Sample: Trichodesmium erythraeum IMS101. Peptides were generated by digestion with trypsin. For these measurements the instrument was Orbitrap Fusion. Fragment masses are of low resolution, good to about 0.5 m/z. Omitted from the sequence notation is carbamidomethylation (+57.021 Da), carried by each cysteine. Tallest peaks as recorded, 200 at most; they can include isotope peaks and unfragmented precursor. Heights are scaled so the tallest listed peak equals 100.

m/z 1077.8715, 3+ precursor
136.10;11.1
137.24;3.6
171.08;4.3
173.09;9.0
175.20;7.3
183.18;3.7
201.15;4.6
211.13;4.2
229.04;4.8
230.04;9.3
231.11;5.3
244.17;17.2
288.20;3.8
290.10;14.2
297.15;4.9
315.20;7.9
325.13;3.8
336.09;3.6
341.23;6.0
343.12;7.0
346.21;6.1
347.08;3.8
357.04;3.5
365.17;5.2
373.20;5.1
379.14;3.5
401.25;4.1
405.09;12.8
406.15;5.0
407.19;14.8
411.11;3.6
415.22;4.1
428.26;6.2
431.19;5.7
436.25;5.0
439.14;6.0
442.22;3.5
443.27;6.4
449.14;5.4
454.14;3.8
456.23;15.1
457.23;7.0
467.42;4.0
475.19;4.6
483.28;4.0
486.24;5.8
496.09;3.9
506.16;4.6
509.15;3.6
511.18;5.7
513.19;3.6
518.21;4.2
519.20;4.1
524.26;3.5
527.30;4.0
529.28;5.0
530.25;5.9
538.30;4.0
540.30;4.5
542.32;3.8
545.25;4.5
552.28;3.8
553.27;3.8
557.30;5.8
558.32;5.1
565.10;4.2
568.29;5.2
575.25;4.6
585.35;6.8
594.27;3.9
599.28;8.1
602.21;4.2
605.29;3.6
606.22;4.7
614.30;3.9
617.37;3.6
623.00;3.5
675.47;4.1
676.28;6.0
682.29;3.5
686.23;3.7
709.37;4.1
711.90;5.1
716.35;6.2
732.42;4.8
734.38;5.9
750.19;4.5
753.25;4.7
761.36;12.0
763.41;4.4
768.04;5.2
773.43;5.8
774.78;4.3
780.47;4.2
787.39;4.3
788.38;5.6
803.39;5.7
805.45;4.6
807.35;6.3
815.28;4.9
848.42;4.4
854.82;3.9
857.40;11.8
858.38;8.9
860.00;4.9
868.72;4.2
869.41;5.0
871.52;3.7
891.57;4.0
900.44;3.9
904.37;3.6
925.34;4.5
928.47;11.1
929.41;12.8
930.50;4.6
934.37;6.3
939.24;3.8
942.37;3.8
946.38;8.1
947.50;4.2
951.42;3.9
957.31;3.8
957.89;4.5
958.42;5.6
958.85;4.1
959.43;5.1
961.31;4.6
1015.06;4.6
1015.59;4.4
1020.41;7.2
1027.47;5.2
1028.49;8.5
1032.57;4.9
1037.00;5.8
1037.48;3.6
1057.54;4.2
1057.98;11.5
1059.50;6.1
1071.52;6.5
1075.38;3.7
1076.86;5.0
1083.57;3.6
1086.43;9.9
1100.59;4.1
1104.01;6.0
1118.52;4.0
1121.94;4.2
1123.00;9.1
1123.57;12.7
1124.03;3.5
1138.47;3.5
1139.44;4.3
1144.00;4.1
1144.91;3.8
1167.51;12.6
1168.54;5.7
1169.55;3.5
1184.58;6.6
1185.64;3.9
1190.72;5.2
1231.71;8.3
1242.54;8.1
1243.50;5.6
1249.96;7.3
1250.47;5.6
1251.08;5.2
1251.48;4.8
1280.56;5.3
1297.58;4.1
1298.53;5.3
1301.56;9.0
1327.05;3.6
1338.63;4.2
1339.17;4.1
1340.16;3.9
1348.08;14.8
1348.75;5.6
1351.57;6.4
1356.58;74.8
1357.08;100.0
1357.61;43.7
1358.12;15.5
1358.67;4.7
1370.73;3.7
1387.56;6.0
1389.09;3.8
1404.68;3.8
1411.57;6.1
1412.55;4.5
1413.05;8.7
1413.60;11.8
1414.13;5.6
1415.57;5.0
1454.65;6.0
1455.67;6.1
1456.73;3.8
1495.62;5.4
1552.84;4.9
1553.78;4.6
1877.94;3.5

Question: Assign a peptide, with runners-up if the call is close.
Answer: TAAYIPIQEMSINRVENPEEVLQSNETR (99%)

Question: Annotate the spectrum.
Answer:
immonium Y: 136.10
b2: 173.09
b3: 244.17
y3: 405.09
y3 13C: 406.15
b4: 407.19
b6-H2O: 599.28
y5: 606.22
b6: 617.37
y6-H2O: 716.35
y6: 734.38
y8-H2O: 928.47
y8-NH3: 929.41
y8-NH3 13C: 930.50
y8: 946.38
y8 13C: 947.50
y18++: 1057.98
b10: 1118.52
y19++: 1123.00
y21-H2O++: 1242.54
y11: 1301.56
y23++: 1356.58
y24++: 1413.60

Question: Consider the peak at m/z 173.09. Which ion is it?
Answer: It is b2 at m/z 173.09: the first 2 residues (TA), charge 1+.

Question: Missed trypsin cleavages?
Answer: 1 left uncut: after R14.

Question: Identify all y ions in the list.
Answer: y3, y5, y6, y8, y11, y18, y19, y23 and y24.

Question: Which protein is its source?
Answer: SSU ribosomal protein S1P (Tery_4663, Q10VU3), residues 55 to 82.